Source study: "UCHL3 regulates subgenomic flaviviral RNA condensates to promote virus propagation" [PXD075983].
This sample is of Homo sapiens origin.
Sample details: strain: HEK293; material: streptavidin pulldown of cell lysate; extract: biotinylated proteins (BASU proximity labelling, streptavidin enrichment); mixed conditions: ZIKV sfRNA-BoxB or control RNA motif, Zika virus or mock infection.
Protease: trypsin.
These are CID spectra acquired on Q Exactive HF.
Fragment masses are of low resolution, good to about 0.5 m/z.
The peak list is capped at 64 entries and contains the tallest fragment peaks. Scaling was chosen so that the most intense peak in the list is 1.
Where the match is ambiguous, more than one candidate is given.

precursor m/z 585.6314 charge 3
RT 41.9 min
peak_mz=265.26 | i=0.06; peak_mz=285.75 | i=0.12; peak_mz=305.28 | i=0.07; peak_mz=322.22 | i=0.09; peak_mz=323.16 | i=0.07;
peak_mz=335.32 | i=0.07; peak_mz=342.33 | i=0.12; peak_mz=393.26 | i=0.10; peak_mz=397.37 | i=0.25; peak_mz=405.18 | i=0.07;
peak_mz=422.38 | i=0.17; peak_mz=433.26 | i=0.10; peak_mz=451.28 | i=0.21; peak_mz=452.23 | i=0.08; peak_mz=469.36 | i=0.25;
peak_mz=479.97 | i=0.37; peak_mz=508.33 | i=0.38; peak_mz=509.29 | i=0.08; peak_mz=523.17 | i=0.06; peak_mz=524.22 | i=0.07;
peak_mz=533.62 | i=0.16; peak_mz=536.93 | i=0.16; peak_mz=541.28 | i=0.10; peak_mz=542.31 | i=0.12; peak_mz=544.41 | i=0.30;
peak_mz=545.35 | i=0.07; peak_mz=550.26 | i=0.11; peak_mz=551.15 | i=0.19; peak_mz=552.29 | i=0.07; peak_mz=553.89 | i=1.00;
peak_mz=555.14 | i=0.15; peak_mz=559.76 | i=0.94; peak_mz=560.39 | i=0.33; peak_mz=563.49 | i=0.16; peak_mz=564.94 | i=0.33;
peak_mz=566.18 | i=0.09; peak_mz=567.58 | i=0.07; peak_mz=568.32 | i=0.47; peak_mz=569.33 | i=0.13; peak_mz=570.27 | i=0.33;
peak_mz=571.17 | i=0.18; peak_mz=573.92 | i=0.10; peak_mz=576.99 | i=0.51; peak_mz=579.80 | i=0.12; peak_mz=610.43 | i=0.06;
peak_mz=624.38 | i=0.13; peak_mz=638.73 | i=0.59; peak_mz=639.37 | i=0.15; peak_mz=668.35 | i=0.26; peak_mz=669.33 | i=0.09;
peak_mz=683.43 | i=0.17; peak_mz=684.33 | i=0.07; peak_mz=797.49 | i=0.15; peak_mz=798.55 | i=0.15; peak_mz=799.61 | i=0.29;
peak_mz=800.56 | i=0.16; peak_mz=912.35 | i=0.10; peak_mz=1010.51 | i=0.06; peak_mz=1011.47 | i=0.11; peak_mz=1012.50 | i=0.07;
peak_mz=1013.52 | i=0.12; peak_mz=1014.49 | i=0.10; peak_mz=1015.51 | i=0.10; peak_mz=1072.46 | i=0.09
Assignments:
451.28 y1+
508.33 y2+
668.35 y3+
797.49 y4+
912.35 y5+
1072.46 y6+
536.93 y6++
433.26 b1+
570.27 b2+
285.75 b2++
683.43 b3+
342.33 b3++
422.38 b4++
479.97 b5++
544.41 b6++
624.38 b7++
405.18 a1+
542.31 a2+
579.80 precursor-H2O+++
452.23 y1+ isotope
509.29 y2+ isotope
669.33 y3+ isotope
684.33 b3+ isotope
Suggested sequence: (+304.21)-QHIC(+57.02)DEC(+57.02)GK(+304.21) (very strong)
Modified residues: a TMTpro tag on the N-terminus, carbamidomethylation on C4, carbamidomethylation on C7 and a TMTpro tag on K9
Elemental formula: C60[13C]14H121N17[15N]4O23S2
Bonds covered: 8 of 8
Source protein: Zinc finger protein 24 (ZNF24, P17028)
Protein positions: 250-258
Measured neutral mass: 1753.872 Da
Residues whose order the peaks leave open: none